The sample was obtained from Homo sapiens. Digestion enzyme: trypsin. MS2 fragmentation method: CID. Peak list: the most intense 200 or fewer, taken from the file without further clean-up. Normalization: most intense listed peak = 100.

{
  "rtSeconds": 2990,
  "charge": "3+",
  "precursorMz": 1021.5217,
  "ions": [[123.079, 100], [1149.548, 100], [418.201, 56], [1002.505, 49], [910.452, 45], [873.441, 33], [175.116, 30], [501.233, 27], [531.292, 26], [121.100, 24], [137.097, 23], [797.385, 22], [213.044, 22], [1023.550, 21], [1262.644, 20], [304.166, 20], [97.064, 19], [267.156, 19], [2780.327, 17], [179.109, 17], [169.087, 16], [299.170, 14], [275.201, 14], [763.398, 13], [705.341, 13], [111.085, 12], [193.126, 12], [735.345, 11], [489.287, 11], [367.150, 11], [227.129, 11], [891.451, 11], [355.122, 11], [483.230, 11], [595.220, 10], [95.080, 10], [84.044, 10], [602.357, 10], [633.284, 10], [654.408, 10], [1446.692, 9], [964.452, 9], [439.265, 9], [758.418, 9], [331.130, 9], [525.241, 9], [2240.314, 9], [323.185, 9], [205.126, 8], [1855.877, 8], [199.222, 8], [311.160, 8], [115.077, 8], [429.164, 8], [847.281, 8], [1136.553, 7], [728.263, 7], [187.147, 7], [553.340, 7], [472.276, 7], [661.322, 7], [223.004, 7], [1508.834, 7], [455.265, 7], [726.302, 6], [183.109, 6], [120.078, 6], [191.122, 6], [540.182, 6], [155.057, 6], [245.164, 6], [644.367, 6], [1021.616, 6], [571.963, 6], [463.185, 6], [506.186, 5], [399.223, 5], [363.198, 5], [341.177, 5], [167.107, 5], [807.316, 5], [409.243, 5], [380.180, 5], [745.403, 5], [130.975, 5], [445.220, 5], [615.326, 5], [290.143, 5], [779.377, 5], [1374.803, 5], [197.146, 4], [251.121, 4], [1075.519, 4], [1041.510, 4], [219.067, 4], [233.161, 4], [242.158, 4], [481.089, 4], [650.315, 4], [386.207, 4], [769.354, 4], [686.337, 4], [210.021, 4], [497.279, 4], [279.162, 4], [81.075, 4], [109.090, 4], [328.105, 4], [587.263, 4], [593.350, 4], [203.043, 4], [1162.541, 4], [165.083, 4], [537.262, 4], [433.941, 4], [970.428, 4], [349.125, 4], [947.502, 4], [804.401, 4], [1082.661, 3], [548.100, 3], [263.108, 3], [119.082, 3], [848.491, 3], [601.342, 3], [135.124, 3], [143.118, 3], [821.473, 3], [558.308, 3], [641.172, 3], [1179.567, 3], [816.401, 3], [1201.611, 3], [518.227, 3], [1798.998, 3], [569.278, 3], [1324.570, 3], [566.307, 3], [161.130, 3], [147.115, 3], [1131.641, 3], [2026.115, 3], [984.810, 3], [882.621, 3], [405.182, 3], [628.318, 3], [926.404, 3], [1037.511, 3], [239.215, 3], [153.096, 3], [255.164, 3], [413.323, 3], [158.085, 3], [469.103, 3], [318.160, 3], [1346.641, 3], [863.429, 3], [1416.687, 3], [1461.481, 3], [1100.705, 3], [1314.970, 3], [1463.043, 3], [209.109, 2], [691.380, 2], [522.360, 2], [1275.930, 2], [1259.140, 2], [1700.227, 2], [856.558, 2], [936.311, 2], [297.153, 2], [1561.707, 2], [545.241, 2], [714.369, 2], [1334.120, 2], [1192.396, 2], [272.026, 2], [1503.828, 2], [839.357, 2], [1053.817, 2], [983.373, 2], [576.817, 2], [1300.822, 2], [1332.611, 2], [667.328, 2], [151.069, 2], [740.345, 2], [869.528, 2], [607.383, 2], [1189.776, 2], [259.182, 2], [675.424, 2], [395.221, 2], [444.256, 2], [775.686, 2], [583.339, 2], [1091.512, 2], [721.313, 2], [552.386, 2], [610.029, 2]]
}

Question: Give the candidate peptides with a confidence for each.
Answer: GIQSDPQALGSFSGTLLQIFEDNLLNER
How sure: 99%

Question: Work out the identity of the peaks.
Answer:
ion	m/z
y9	1149.55
y3	418.20
y8	1002.51
b9	910.45
y7	873.44
y1	175.12
b5	501.23
y4	531.29
b8	797.39
y10	1262.64
y2	304.17
b3	299.17
b5-H2O	483.23
imm. E-H2O	84.04
b15	1446.69
y6	758.42
internal-NLLN	455.27
imm. F	120.08
y5	644.37
internal-FEDN	506.19
b8-H2O	779.38
b4	386.21
a2	143.12
b12	1201.61
b11-NH3	1037.51

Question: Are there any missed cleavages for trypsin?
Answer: Zero.

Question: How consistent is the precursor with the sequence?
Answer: Calculated m/z 1021.5192 implies an error of +2.5 ppm.